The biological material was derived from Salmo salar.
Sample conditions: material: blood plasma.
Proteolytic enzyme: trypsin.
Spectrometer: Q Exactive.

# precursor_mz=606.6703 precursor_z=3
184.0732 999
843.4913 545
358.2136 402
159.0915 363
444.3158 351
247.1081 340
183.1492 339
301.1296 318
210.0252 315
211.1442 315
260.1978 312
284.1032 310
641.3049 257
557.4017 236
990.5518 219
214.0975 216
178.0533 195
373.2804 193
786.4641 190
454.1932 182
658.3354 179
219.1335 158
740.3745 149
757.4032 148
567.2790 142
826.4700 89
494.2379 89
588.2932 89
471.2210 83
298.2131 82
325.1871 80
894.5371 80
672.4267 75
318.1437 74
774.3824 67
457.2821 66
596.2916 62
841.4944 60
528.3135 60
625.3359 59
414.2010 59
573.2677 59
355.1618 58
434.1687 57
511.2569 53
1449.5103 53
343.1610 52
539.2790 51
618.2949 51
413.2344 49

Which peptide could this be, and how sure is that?
WNPIFVAFGNDIALIK
How sure: 99%

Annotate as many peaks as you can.
y2 = 260.1978, y3 = 373.2804, y4 = 444.3158, y5 = 557.4017, y6 = 672.4267, y7 = 786.4641, y8 = 843.4913, y9 = 990.5518, b2 = 301.1296, b4 = 511.2569, b5 = 658.3354, b6 = 757.4032, y8-NH3 = 826.4700, b2-NH3 = 284.1032, b4-NH3 = 494.2379, b5-NH3 = 641.3049, b6-NH3 = 740.3745, PI-CO internal = 183.1492, PI internal = 211.1442, IAL internal = 298.2131, NPI internal = 325.1871, NDI internal = 343.1610, PIF internal = 358.2136, FGND internal = 434.1687, PIFV internal = 457.2821, PIFVA internal = 528.3135, immonium W = 159.0915